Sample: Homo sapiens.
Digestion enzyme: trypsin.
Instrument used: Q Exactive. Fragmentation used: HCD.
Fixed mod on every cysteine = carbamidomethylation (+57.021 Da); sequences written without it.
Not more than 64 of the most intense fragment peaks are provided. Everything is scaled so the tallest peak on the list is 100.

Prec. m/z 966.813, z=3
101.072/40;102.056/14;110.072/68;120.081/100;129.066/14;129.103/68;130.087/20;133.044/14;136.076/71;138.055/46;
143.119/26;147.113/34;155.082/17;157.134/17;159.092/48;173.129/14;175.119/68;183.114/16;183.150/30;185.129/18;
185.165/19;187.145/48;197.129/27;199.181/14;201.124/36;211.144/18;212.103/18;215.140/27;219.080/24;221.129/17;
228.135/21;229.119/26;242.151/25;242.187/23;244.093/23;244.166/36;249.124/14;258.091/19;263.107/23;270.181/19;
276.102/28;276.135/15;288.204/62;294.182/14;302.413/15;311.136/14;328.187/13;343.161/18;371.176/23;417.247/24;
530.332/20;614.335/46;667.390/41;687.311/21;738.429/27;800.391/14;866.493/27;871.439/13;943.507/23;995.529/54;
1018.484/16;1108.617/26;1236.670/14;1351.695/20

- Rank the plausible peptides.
  AM[Oxidation]GLM[Oxidation]K[GG]QLNDLWDQIEQAHLELR (99%)

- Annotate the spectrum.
  immonium H 110.072; y1 175.119; y2 288.204; y8 995.529; immonium W 159.092; y5 667.390; immonium Q 101.072; b3 276.102; y7 866.493; y6 738.429; y9 1108.617; b2 219.080; y3 417.247; b4-18 371.176; y11 1351.695; y4 530.332; b3-18 258.091; b3-64 212.103; int. LND 343.161; b2-64 155.082; y10 1236.670; immonium E 102.056

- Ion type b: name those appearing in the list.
  b2 and b3.

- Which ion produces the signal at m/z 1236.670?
  The ion at m/z 1236.670 is y10, corresponding to the last 10 residues (QIEQAHLELR), charge 1+.

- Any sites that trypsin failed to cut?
  It has none.